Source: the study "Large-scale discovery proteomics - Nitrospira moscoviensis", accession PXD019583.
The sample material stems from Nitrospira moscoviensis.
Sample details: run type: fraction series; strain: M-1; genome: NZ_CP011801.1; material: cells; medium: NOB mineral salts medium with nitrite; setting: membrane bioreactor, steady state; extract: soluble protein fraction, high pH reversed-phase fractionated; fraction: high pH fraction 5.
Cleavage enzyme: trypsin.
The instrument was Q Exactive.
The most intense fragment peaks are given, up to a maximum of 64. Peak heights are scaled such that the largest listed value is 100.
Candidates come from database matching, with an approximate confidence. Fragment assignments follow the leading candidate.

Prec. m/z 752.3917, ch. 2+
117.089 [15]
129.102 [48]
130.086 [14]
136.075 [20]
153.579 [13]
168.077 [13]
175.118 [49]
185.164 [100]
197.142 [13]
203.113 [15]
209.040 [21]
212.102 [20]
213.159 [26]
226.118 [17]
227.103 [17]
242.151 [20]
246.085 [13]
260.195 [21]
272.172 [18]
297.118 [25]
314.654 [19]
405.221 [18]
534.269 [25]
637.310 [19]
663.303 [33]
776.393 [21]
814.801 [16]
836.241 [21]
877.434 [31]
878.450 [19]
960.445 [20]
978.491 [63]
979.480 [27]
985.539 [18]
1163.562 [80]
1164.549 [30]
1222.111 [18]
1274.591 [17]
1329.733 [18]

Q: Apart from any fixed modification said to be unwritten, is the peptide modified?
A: Modifications to report: none.

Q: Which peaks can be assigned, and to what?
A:
y1 +R: 175.118
y3 +VM: 405.221
y4 +E: 534.269
y5 +E: 663.303
y6 +L: 776.393
y7 +T: 877.434
y8 +T: 978.491
y10 +GQ: 1163.562
b2 +VI: 213.159
y11-NH3: 1274.591
y11-H2O 2+: 637.310
a2: 185.164
int. IQ: 242.151

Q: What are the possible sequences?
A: VIQGQTTLEEVMR (secure, 99%)

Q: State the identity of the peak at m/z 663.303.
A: m/z 663.303 is y5: the last 5 residues (EEVMR), charge 1+.

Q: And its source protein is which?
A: protein-secreting ATPase (gspE, A0A0K2GD48), residues 589 to 601.

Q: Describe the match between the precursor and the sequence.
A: theoretical_mz=752.3954; error=-4.9 ppm.

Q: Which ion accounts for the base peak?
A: m/z 185.164 is labelled a2, which refers to the first 2 residues (VI), charge 1+, minus CO.